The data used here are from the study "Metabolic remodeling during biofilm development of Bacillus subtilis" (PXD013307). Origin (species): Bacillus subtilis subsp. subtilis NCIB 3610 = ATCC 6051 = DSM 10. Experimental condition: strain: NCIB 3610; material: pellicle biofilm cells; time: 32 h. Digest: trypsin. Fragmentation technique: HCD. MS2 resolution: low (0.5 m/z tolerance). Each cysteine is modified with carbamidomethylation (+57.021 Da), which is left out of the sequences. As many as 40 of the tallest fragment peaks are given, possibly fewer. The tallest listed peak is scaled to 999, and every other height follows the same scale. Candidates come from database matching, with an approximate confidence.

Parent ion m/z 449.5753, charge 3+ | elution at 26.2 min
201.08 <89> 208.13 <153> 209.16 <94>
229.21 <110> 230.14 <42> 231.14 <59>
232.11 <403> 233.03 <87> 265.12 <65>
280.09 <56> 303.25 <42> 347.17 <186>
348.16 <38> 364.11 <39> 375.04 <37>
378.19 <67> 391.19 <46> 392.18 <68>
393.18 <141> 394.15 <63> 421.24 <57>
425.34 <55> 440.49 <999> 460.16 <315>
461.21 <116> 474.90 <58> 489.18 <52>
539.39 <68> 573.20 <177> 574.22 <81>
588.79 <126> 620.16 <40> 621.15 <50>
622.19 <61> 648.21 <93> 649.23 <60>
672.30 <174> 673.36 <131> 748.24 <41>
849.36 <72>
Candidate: AVVEVTCVADRK, 0.90
Modified residues: only the fixed ones | Molecular formula: C56H99N17O19S | Mass error: +1.2 ppm | Bonds covered: 7 of 11 | From protein: Alpha-galactosidase (melA, O34645) | Organism: Bacillus subtilis
Peak annotations:
303.25	y2
489.18	y4
748.24	y6
849.36	y7
425.34	y7²⁺
474.90	y8²⁺
539.39	y9²⁺
588.79	y10²⁺
393.18	y10³⁺